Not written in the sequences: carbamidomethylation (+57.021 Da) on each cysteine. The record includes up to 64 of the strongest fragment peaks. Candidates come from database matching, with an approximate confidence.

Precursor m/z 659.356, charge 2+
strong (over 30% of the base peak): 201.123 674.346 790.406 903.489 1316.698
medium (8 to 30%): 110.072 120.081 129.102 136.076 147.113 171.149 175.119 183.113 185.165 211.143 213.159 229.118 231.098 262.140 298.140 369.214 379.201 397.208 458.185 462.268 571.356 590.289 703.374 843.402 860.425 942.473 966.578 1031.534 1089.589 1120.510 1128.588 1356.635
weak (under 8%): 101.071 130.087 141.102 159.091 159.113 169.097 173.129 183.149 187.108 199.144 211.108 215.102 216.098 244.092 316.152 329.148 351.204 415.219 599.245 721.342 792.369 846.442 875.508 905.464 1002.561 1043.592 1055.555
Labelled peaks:
ion	m/z
y1	175.119
y5	590.289
y6	703.374
y7	790.406
y8	903.489
y9	1002.561
y10	1089.589
b2	229.118
b3	316.152
b4	415.219
b2-H2O	211.108
b3-H2O	298.140
b4-H2O	397.208
a2	201.123
EAQ internal	329.148
imm(Q)	101.071
Peptide: EVSVISISEAQR
How sure: high
Lower-ranked matches: -
Elemental formula: C55H96N16O21 | Monoisotopic mass: 1316.6936 Da | Explained intensity: 34% | Bond coverage: 7 of 11 | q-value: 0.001 | Residues whose order the peaks leave open: E1-V2, S8-Q11

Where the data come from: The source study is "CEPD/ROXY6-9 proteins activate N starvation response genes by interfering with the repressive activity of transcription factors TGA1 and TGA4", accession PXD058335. The biological material was derived from Arabidopsis thaliana. The sample: strain: Col-0; material: root; treatment: biotin 150 µM, 1 h; extract: streptavidin pull-down of biotinylated proteins. The enzyme used for digestion was trypsin. MS instrument: Q Exactive HF. These are deconvoluted peaks, so an ion of higher charge, the precursor included, can appear at its 1+ m/z.